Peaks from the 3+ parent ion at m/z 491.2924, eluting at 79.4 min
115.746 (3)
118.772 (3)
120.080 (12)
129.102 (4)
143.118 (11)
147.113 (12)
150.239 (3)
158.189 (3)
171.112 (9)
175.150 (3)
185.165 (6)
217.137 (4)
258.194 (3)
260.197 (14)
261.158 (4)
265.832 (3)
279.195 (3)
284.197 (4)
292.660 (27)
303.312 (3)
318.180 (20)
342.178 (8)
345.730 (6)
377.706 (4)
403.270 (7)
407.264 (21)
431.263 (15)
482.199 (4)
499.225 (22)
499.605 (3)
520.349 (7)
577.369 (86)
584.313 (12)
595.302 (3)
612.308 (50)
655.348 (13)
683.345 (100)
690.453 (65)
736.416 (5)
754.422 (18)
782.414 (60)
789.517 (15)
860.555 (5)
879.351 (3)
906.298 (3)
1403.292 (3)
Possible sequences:
1) [+42.0106]-QRDGIAVIGIFLK [99%]
Mods: acetylation on the N-terminus
Matched intensity: 87%
Protein match: Carbonic anhydrase 3 (CA3, P07451)
Residues: 136-148
Taxon: Homo sapiens
Precursor neutral mass: 1470.855 Da
Stretches of unproven order: Q1-G4
Fragment assignments:
m/z 120.080: imm(F)
m/z 129.102: y1-H2O
m/z 143.118: int(GI-CO)
m/z 147.113: y1
m/z 171.112: int(GI)
m/z 260.197: y2
m/z 261.158: int(IF)
m/z 284.197: int(IAV)
m/z 318.180: int(GIF)
m/z 342.178: b6²⁺
m/z 345.730: y6²⁺
m/z 407.264: y3
m/z 431.263: int(IGIF)
m/z 482.199: b4-NH3
m/z 499.225: b4
m/z 520.349: y4
m/z 577.369: y5
m/z 584.313: a5
m/z 612.308: b5
m/z 655.348: a6
m/z 683.345: b6
m/z 690.453: y6
m/z 754.422: a7
m/z 782.414: b7
m/z 789.517: y7
m/z 860.555: y8

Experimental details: The sample is from Homo sapiens. Enzyme: trypsin. Method used for fragmentation: HCD.